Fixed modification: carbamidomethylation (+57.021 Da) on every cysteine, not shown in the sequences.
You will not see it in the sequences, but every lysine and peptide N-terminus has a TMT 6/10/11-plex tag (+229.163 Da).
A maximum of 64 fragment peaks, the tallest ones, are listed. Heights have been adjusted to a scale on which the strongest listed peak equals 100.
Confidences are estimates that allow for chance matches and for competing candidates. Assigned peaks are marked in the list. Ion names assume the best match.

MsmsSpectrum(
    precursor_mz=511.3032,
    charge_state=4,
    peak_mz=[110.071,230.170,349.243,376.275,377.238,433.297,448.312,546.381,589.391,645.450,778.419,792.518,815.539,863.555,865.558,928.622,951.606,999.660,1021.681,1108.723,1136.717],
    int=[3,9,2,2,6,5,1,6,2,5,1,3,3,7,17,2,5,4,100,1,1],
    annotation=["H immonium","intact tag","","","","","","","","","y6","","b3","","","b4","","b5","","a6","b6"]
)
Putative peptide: IKDLAHQFTQVQR
How sure: 90%
Modifications: only the fixed ones; Elemental formula: C86[13C]8H154N24[15N]2O24; Monoisotopic mass: 2041.1838 Da; Precursor error: -0.1 ppm; Share of listed intensity explained: 12%; Bond coverage: 5 of 12; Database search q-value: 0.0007; From protein: ADP-ribosyl cyclase/cyclic ADP-ribose hydrolase 1 (CD38, P28907); Residues: 128-140; Taxon: Homo sapiens; Observed mass: 2041.184 Da

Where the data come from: The sample was sourced from Homo sapiens. Recorded for this sample: material: esophageal biopsy; multiplexed: Barrett's esophagus, paired adjacent normal and non-Barrett's control biopsies. The proteins were cleaved with trypsin. MS instrument: Q Exactive HF-X. These are deconvoluted peaks, so an ion of higher charge, the precursor included, can appear at its 1+ m/z.